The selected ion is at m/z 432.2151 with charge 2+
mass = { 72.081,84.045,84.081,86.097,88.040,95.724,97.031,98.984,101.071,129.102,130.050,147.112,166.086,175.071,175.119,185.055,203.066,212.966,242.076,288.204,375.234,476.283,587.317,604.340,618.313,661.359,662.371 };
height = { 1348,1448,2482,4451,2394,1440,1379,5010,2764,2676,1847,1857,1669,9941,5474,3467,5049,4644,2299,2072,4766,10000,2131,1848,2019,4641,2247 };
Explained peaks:
m/z 175.119: y1 +R
m/z 288.204: y2 +I
m/z 375.234: y3 +S
m/z 476.283: y4 +T
m/z 604.340: y5 +Q
m/z 661.359: y6 +G
m/z 203.066: b2 +DS
m/z 587.317: y5-NH3
m/z 185.055: b2-H2O
m/z 242.076: b3-H2O
m/z 88.040: a1
m/z 175.071: a2
m/z 84.045: imm. Q-NH3
m/z 86.097: imm. L/I
m/z 101.071: imm. Q
Possible peptides:
1. DSGQTSIR | very strong
Monoisotopic mass: 862.4145 Da | Matched intensity: 69% | Bonds covered: 6 of 7 | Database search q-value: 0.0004 | Source protein: Transmembrane protein 134 (TMEM134, Q05B54) | Organism: Bos taurus | Order not shown by the fragments: D1-S2

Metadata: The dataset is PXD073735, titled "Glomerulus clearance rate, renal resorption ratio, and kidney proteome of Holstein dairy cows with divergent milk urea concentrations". Sample origin: Bos taurus. Recorded for this sample: strain: German Holstein; material: kidney cortex and medulla; medium: total mixed ration, 15% crude protein. Protein digestion was performed with trypsin. Tandem mass spectra were obtained on Q Exactive HF.